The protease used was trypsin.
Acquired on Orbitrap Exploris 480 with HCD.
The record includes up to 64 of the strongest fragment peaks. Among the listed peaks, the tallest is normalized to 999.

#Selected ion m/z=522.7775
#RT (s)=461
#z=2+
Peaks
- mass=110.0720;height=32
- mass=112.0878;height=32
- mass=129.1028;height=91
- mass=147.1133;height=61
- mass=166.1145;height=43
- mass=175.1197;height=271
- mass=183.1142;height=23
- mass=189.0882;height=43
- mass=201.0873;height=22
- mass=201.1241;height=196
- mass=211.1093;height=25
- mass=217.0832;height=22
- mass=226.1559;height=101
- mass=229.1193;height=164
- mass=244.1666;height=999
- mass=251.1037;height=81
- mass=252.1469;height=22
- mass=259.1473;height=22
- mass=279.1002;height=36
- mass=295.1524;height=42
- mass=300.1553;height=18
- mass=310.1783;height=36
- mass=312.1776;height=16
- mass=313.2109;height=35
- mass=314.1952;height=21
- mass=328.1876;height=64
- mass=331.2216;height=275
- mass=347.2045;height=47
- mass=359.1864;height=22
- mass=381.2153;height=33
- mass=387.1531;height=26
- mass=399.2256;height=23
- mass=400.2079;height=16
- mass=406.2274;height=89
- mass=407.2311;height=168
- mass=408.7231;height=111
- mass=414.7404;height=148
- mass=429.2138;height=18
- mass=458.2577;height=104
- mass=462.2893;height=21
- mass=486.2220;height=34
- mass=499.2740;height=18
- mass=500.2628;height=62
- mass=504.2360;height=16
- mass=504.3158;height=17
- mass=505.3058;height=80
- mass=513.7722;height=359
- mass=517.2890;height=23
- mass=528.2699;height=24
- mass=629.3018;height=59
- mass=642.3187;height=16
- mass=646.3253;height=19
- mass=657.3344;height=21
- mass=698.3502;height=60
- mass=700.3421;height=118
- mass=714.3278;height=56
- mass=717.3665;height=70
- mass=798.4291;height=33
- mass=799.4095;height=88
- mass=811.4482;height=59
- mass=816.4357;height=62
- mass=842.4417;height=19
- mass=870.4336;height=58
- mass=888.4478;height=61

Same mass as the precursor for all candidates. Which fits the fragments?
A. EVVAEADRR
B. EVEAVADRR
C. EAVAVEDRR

(A)

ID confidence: 99%
Explained peaks: 112.0878 -> imm R-NH3, 175.1197 -> y1, 201.0873 -> AE internal, 201.1241 -> a2, 211.1093 -> b2-H2O, 229.1193 -> b2, 259.1473 -> y4++, 300.1553 -> VAE internal, 310.1783 -> b3-H2O, 313.2109 -> y2-H2O, 314.1952 -> y2-NH3, 328.1876 -> b3, 331.2216 -> y2, 359.1864 -> y6++, 381.2153 -> b4-H2O, 387.1531 -> AEAD internal, 399.2256 -> b4, 400.2079 -> y7-NH3++, 408.7231 -> y7++, 458.2577 -> y8++, 499.2740 -> y4-H2O, 500.2628 -> y4-NH3, 513.7722 -> p-H2O++, 517.2890 -> y4, 528.2699 -> b5, 629.3018 -> y5-NH3, 646.3253 -> y5, 700.3421 -> y6-NH3, 714.3278 -> b7, 717.3665 -> y6, 798.4291 -> y7-H2O, 799.4095 -> y7-NH3, 816.4357 -> y7, 842.4417 -> a8, 870.4336 -> b8